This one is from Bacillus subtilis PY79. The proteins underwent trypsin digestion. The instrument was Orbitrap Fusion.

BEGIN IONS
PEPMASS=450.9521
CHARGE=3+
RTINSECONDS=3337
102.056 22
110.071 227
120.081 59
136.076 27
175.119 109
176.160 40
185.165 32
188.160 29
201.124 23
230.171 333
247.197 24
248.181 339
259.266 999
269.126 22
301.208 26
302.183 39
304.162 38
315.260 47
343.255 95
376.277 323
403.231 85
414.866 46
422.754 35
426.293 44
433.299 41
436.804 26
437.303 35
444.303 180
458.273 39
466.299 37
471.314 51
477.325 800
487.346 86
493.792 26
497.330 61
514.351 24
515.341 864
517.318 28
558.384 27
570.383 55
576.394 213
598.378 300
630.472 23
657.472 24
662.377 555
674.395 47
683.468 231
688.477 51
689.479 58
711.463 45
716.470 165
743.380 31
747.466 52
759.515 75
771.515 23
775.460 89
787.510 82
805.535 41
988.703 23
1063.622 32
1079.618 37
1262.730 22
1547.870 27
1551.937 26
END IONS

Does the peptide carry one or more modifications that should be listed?
Yes. Modification list: a TMT 6/10/11-plex tag on the N-terminus, oxidation on M4 and a TMT 6/10/11-plex tag on K8.

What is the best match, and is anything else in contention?
[+229.1629]-LTAM[+15.9949]IVTK[+229.1629] [confident, 99%]

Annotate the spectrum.
int(VT)	201.124
tag ion	230.171
a_1	315.260
b_1	343.255
y_1	376.277
b_2-H2O	426.293
b_2	444.303
y_2	477.325
a_3	487.346
b_3-H2O	497.330
b_3	515.341
y_3-H2O	558.384
y_3	576.394
b_4-CH4SO	598.378
b_4	662.377
y_4	689.479
b_5-CH4SO	711.463
a_5	747.466
b_5	775.460

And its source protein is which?
UPF0750 membrane protein YitT (yitT, P39803), residues 199 to 206.

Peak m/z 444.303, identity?
The peak at m/z 444.303 belongs to b_2, i.e. the first 2 residues (LT), charge 1+.

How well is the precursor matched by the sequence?
The mass error is -1.0 ppm, as the calculated m/z is 450.9525.